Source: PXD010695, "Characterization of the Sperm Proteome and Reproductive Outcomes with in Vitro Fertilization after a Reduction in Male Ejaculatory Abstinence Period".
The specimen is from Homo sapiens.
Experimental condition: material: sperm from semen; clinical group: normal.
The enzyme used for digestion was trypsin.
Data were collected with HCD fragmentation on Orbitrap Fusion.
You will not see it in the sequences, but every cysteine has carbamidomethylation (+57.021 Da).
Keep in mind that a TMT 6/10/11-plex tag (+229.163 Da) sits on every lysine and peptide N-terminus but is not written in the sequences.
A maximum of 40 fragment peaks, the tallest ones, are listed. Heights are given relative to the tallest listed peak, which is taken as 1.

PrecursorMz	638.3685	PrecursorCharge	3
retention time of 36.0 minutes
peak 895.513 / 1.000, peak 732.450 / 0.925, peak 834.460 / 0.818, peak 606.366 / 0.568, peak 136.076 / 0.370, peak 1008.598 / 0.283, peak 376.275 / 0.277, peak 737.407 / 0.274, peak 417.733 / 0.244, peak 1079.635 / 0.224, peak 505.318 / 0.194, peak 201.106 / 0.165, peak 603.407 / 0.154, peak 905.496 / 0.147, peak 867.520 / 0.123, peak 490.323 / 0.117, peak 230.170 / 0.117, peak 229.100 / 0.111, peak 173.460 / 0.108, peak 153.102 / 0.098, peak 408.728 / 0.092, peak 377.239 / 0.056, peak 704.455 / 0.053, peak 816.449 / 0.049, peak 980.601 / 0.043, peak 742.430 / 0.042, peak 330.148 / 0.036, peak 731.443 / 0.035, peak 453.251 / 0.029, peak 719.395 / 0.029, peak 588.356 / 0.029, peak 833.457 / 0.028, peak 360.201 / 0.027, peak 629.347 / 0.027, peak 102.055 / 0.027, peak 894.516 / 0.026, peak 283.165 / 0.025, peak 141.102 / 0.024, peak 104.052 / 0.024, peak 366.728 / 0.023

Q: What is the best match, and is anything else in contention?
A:
1. FLLEYIAPMTEK - high, 99%

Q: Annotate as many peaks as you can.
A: 376.275 (y1); 505.318 (y2); 606.366 (y3); 737.407 (y4); 834.460 (y5); 417.733 (y5^2); 905.496 (y6); 453.251 (y6^2); 377.239 (b1); 490.323 (b2); 603.407 (b3); 732.450 (b4); 895.513 (b5); 1008.598 (b6); 1079.635 (b7); 588.356 (y3-18); 719.395 (y4-18); 360.201 (y4-18^2); 816.449 (y5-18); 408.728 (y5-18^2); 704.455 (a4); 867.520 (a5); 980.601 (a6); 201.106 (internal-PM-28); 229.100 (internal-PM); 330.148 (internal-PMT); 102.055 (E immonium); 104.052 (M immonium); 136.076 (Y immonium); 230.170 (whole tag)

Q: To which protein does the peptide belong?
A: Procollagen-lysine,2-oxoglutarate 5-dioxygenase 1 (PLOD1, Q02809), residues 615 to 626.

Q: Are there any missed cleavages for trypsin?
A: It has none.

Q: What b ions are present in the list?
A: b1, b2, b3, b4, b5, b6 and b7.

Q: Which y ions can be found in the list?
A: y1, y2, y3, y4, y5 and y6.